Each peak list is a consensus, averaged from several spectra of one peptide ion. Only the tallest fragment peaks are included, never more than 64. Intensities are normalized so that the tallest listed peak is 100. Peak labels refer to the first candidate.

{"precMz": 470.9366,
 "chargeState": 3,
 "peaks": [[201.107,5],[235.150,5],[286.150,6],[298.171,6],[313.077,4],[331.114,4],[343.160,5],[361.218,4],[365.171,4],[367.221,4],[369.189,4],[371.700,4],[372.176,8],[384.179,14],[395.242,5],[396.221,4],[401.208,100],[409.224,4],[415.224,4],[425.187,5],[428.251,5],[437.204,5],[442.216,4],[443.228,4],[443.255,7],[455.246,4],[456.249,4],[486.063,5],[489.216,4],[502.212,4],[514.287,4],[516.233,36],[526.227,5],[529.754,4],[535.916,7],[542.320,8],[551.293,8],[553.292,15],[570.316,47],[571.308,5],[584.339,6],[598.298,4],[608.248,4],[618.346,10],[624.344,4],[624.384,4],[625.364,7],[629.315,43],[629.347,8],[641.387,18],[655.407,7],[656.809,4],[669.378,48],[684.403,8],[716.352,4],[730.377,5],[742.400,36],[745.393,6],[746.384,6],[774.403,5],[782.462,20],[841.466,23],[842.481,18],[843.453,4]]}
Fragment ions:
401.208: y3
201.107: y3 2+
516.233: y4
629.315: y5
742.400: y6
371.700: y6 2+
841.466: y7
584.339: y10 2+
372.176: b3
570.316: b5
669.378: b6
782.462: b7
286.150: y2-H2O
384.179: y3-NH3
553.292: b5-NH3
542.320: a5
641.387: a6
343.160: int. DQV
442.216: int. DQVV
842.481: y7 iso1
Call: KDQVVVLLDPER
Probability: 99%
Formula: C62H107N17O20; Monoisotopic mass: 1409.7878 Da; Intensity explained: 68%; Bond coverage: 7 of 11; Order not shown by the fragments: K1-D2, P10-R12

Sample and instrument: The sample originates from Zea mays. Tandem mass spectra were obtained by CID.